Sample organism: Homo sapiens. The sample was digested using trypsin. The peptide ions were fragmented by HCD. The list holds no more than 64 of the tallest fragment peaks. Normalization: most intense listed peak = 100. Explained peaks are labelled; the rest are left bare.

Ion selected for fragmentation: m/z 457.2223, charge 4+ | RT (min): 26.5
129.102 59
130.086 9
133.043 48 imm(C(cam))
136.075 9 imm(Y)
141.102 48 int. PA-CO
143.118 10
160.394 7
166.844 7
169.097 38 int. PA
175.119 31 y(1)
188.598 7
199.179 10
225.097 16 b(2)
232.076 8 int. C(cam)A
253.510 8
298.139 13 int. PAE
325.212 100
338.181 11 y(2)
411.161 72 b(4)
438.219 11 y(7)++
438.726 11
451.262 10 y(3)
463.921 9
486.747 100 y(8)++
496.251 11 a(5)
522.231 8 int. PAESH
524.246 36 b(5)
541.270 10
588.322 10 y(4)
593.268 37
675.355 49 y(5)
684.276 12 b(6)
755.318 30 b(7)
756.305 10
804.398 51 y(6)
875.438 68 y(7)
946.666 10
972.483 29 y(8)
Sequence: HSADIC(cam)AVPAESHIYR
ID confidence: almost certain, 99%
Chemical formula: C78H120N24O25S; Explained intensity: 70%; Source protein: Leukocyte antigen CD37 (CD37, P11049); Protein positions: 212-227; Taxon: Homo sapiens; Measured neutral mass: 1824.860 Da; Stretches of unproven order: H1-S2, A3-D4